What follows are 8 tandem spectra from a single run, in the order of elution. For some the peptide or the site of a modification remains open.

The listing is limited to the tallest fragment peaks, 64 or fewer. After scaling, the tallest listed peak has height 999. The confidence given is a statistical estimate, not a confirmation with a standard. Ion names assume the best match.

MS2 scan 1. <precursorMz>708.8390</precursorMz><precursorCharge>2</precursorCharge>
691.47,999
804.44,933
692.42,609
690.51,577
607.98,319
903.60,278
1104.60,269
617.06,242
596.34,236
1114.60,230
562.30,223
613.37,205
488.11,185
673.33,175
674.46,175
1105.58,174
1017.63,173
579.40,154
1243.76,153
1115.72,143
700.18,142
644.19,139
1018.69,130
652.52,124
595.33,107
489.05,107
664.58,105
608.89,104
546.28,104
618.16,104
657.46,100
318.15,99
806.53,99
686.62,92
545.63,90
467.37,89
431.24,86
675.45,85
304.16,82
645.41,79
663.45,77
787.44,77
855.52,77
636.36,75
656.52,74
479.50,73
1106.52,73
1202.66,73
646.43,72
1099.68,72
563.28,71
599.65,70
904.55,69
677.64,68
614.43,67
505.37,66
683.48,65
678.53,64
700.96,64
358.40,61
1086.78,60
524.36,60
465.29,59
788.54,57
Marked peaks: 318.15 y3, 562.30 y5, 690.51 y6, 804.44 y7, 903.60 y8, 1017.63 y9, 1104.60 y10, 617.06 y11++, 652.52 y12++, 613.37 b6, 855.52 b8, 1099.68 b10, 673.33 y6-NH3, 787.44 y7-NH3, 607.98 y11-H2O++, 595.33 b6-H2O, 596.34 b6-NH3, 700.18 p-H2O++, 563.28 y5 M+1, 614.43 b6 M+1, 904.55 y8 M+1, 1018.69 y9 M+1, 1105.58 y10 M+1
Candidate sequences:
#1 IAQSNVNQDENGK [99%]
Mass error: -0.4 ppm
Share of listed intensity explained: 48%
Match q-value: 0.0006
Protein match: DNA-directed RNA polymerase subunit beta (rpoB, Q6MRX6)
Neutral mass: 1415.663 Da
Order not fixed by the main ion series: D9-E10, N11-K13

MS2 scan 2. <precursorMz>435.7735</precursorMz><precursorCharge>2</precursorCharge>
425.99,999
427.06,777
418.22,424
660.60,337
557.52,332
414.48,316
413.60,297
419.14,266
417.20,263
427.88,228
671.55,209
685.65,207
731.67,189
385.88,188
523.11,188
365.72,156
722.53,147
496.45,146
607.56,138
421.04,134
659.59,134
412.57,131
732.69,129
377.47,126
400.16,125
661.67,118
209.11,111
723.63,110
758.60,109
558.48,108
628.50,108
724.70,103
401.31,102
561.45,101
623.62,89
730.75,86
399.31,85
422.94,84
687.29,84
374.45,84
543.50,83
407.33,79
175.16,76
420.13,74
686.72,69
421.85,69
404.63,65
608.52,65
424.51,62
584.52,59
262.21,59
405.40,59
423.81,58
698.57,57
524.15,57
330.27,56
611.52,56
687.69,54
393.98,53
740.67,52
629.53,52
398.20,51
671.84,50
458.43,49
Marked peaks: 557.52 y5, 685.65 y6, 407.33 y7++, 330.27 y3-NH3, 558.48 y5 M+1, 686.72 y6 M+1
Candidate sequences:
#1 GQKPIVTK [80%]
#2 something else [20%]
Neutral mass: 869.532 Da

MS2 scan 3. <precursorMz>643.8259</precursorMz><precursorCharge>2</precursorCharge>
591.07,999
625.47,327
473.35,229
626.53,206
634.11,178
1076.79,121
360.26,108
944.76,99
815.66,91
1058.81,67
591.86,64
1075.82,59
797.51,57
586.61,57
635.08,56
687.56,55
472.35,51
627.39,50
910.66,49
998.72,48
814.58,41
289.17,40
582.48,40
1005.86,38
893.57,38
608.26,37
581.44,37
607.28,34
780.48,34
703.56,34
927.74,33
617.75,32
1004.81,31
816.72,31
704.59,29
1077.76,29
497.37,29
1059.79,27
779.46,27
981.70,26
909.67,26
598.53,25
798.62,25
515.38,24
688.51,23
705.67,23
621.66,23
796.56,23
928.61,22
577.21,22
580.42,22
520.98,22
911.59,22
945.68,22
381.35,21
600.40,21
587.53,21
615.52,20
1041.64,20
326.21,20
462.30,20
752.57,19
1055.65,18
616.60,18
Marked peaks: 360.26 y4, 473.35 y5, 586.61 y6, 687.56 y7, 815.66 y8, 944.76 y9, 1058.81 y10, 472.35 b4, 600.40 b5, 814.58 b7, 998.72 b9, 1055.65 b10, 326.21 b3-NH3, 582.48 b5-H2O, 796.56 b7-H2O, 909.67 b8-H2O, 910.66 b8-NH3, 981.70 b9-NH3, 587.53 y6 M+1, 688.51 y7 M+1, 816.72 y8 M+1, 911.59 b8-NH3 M+1, 945.68 y9 M+1, 1059.79 y10 M+1
Candidate sequences:
#1 NNNEQTIIAGGR [99%]
Mass error: -0.2 ppm
Share of listed intensity explained: 29%
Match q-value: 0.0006
Protein match: Histidine--tRNA ligase (hisS, P62372)
Neutral mass: 1285.637 Da
Order not fixed by the main ion series: G11-R12

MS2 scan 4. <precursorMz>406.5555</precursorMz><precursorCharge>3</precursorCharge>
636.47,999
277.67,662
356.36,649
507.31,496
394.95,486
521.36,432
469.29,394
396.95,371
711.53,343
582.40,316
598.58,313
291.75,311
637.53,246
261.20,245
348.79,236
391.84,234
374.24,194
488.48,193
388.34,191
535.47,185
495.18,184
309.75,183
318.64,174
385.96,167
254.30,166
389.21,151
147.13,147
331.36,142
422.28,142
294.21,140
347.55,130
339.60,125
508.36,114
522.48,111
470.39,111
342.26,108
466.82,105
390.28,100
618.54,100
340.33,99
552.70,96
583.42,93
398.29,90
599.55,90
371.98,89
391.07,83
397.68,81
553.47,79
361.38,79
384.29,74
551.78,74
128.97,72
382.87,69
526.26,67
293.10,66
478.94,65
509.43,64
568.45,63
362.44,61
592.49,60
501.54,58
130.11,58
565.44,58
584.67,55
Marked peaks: 147.13 y1, 261.20 y2, 507.31 y4, 254.30 y4++, 636.47 y5, 318.64 y5++, 488.48 y8++, 552.70 y9++, 469.29 b4, 582.40 b5, 291.75 b5++, 711.53 b6, 356.36 b6++, 565.44 b5-NH3, 396.95 b7-H2O++, 470.39 b4 M+1, 508.36 y4 M+1, 583.42 b5 M+1, 637.53 y5 M+1
Candidate sequences:
#1 NKEPIEVFNK [99%]
Mass error: -0.4 ppm
Share of listed intensity explained: 46%
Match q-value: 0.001
Protein match: Small ribosomal subunit protein uS7 (rpsG, Q8VMU1)
Neutral mass: 1216.645 Da
Order not fixed by the main ion series: E3-P4, V7-F8

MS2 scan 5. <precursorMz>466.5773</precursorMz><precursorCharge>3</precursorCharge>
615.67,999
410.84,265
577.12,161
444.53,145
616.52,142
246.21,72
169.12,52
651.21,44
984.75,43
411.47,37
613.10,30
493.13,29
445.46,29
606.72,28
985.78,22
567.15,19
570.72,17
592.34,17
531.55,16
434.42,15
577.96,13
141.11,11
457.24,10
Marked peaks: 246.21 y2, 615.67 y11++, 410.84 y11+++, 651.21 y12++, 169.12 b2, 577.12 b11++
Candidate sequences:
#1 PAPATTFTHLDAR [90%]
Mass error: +0.1 ppm
Share of listed intensity explained: 72%
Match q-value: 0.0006
Protein match: ATP synthase subunit beta (atpD, Q6MS94)
Neutral mass: 1396.710 Da
Order not fixed by the main ion series: P3-D11, A12-R13

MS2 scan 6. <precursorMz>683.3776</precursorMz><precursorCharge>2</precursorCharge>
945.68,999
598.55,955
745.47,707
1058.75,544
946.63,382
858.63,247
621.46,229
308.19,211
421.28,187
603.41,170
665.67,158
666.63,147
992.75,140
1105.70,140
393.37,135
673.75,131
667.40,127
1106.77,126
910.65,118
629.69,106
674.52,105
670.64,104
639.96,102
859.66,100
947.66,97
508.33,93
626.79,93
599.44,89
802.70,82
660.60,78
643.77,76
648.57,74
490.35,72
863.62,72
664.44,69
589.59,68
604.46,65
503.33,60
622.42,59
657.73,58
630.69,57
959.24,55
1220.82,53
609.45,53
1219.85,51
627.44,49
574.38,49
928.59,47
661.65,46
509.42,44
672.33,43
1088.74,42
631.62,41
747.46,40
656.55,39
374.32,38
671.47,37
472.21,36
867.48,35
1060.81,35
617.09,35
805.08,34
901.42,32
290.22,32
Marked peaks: 374.32 y3, 503.33 y4, 574.38 y5, 745.47 y7, 858.63 y8, 945.68 y9, 1058.75 y10, 598.55 y11++, 626.79 y12++, 308.19 b3, 421.28 b4, 508.33 b5, 621.46 b6, 863.62 b9, 992.75 b10, 1105.70 b11, 1219.85 b12, 928.59 y9-NH3, 290.22 b3-H2O, 490.35 b5-H2O, 603.41 b6-H2O, 660.60 b7-H2O, 1088.74 b11-NH3, 393.37 a4, 604.46 b6-H2O M+1, 622.42 b6 M+1, 859.66 y8 M+1, 946.63 y9 M+1
Candidate sequences:
#1 LGHISIGNAEINK [99%]
Mass error: -0.4 ppm
Share of listed intensity explained: 70%
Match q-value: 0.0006
Protein match: OB-fold nucleic acid binding domain protein (TS59_0545, A0AAE2EI10)
Neutral mass: 1364.741 Da
Order not fixed by the main ion series: G7-N8

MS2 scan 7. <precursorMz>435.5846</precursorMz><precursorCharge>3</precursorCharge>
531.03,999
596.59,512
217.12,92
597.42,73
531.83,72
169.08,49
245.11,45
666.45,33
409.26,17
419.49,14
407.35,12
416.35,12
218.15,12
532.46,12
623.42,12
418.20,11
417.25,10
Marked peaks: 531.03 y9++, 596.59 y10++, 245.11 b2, 217.12 a2
Candidate sequences:
#1 IMGRPILDYVK [75%]
#2 something else [25%]
Neutral mass: 1303.732 Da

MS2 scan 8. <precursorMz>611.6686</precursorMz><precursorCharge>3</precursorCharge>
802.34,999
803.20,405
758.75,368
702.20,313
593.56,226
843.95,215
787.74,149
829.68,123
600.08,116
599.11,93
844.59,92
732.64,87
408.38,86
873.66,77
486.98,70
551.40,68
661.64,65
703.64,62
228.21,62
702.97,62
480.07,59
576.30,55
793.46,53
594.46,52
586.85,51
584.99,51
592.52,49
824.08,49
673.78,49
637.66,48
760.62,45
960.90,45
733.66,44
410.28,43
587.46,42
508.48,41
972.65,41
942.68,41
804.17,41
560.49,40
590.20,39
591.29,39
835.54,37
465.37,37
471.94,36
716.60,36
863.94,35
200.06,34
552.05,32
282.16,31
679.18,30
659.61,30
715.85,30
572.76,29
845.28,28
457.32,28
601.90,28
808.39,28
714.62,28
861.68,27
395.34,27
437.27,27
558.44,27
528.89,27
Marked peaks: 560.49 y5, 732.64 y7, 861.68 y8, 760.62 b6, 873.66 b7, 972.65 b8, 486.98 b8++, 787.74 b14++, 843.95 b15++, 714.62 y7-H2O
Candidate sequences:
#1 GFYH(+57.02)VVIVEATTQAIK [30%]
#2 (+57.02)-GFYHVVIVEATTQAIK [25%]
#3 something else [45%]
The peaks do not settle the modification site.
Neutral mass: 1831.984 Da

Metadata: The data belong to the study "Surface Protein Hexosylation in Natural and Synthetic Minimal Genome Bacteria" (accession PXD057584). Species in the dataset: Mycoplasmoides genitalium G37 and Mycoplasma mycoides subsp. capri str. GM12. Sample conditions: strain: JCVI-Syn3A; material: membrane-enriched cell fraction; genotype: synthetic minimal genome; medium: SP4 medium with 3 mg/mL maltose; time: stationary phase; extract: trypsin/Lys-C digest, C18 cleanup. The protease here was trypsin. Measured on LTQ Orbitrap Velos Pro. Fragment tolerance: 0.5 m/z.